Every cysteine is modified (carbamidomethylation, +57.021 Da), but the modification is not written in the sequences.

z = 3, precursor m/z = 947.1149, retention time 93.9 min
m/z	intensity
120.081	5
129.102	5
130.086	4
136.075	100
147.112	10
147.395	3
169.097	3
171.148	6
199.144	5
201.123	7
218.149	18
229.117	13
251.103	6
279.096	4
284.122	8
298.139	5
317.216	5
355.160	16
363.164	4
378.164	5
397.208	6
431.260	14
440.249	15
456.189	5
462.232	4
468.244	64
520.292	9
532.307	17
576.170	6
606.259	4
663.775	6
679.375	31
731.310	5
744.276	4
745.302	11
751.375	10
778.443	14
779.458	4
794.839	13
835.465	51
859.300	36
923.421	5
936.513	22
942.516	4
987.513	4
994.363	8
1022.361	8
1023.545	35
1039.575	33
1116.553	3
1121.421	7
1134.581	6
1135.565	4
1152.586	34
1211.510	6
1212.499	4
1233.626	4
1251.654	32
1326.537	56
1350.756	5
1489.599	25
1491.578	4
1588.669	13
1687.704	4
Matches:
  APADIPWGDCGADYVVESTGVFTNVAK, probability 0.98
Modified residues: only the fixed ones; Elemental formula: C126H187N31O42S; Precursor mass error: +2.0 ppm; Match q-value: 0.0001; Protein match: Glyceraldehyde-3-phosphate dehydrogenase (AXG93_4666s1030, A0A176W3A2); Organism: Marchantia polymorpha; Order not fixed by the main ion series: A1-P2, A3-D4, P6-W7, G8-D9, C10-A12
Peak annotations: 147.112 (y1); 218.149 (y2); 317.216 (y3); 431.260 (y4); 532.307 (y5); 679.375 (y6); 778.443 (y7); 835.465 (y8); 936.513 (y9); 1023.545 (y10); 1152.586 (y11); 1251.654 (y12); 169.097 (b2); 355.160 (b4); 468.244 (b5); 751.375 (b7); 923.421 (b9); 1211.510 (b12); 1326.537 (b13); 1489.599 (b14); 1588.669 (b15); 129.102 (y1-H2O); 130.086 (y1-NH3); 201.123 (y2-NH3); 1134.581 (y11-H2O); 1135.565 (y11-NH3); 440.249 (a5); 171.148 (VV-CO internal); 199.144 (VV internal); 229.117 (DI internal); 251.103 (DY-CO internal); 279.096 (DY internal); 284.122 (PAD internal); 363.164 (FTN internal); 378.164 (DYV internal); 397.208 (PADI internal); 456.189 (PWGD internal); 462.232 (VFTN internal); 120.081 (immonium F); 136.075 (immonium Y)

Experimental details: The sample was obtained from Marchantia polymorpha. Experimental condition: run type: fraction series; material: thallus with rhizoids; pooled conditions: Tak-1, Tak-2, Mpfer-1, Mpmri-1; extract: strong cation exchange fractionation; fraction: SCX fraction 6. Proteolytic enzyme: trypsin. Spectra from Q Exactive Plus, fragmentation method HCD.